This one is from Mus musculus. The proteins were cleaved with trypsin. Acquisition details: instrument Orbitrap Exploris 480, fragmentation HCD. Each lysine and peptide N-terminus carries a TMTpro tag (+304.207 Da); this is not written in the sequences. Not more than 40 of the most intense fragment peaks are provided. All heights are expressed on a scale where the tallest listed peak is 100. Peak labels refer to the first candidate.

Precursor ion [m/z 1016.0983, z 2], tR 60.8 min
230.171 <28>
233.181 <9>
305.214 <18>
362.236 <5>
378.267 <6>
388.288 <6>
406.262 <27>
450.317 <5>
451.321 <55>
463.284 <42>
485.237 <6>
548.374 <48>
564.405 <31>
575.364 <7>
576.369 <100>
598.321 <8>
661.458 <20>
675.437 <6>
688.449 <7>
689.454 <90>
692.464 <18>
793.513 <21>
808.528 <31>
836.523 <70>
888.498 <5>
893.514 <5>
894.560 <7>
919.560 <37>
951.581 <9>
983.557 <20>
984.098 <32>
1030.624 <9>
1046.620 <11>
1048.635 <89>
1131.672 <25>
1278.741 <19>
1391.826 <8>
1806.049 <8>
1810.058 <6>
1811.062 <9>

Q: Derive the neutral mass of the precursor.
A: Computed: 2030.182 Da. Method: (m/z − 1.00728) × 2.

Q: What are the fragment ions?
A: 451.32 [y1], 564.41 [y2], 692.46 [y3], 793.51 [y4], 894.56 [y5], 951.58 [y6], 1048.64 [y7], 406.26 [b1], 463.28 [b2], 576.37 [b3], 689.45 [b4], 836.52 [b5], 983.56 [b6], 675.44 [y3-NH3], 1030.62 [y7-H2O], 1131.67 [y8-CH4SO], 1278.74 [y9-CH4SO], 1391.83 [y10-CH4SO], 919.56 [b6-CH4SO], 378.27 [a1], 548.37 [a3], 661.46 [a4], 808.53 [a5], 984.10 [prec-CH4SO 2+], 485.24 [int PGTTQ], 598.32 [int PGTTQL], 305.21 [cleaved tag]

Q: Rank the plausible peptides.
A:
- TGIIFM[Oxidation]PGTTQLK (prob. 99%)

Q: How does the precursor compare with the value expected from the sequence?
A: Using the theoretical m/z of 1016.0938, one obtains an error of +4.4 ppm.

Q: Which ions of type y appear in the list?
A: y1, y2, y3, y4, y5, y6 and y7.